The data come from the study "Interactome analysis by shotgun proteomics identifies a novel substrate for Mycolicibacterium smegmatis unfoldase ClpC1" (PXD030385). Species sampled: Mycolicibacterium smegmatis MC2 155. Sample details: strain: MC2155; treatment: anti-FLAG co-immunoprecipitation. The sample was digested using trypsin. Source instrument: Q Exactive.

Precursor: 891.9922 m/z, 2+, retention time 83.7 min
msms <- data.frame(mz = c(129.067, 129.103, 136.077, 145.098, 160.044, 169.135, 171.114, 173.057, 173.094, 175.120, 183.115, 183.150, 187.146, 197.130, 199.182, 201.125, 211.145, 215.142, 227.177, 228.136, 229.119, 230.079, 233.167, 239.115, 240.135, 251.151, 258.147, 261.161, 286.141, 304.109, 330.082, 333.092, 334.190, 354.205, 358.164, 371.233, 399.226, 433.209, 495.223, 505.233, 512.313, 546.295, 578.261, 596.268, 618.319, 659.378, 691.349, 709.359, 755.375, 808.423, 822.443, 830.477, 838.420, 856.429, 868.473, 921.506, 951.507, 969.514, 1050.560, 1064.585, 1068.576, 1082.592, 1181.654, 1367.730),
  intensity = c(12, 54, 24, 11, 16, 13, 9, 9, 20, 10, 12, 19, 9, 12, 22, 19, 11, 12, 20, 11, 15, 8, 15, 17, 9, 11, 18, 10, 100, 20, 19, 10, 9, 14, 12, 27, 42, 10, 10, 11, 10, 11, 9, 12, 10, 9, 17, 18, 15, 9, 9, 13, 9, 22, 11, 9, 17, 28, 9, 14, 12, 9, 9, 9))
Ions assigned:
- y2-H2O, 129.067
- b2, 173.057
- a3, 258.147
- b3, 286.141
- a4, 371.233
- b4, 399.226
- b5, 512.313
- b6, 659.378
- b12, 1367.730
Plausible peptides:
1. GDIILFIDELHTLVGAG - toss-up, 60%
Precursor neutral mass: 1781.970 Da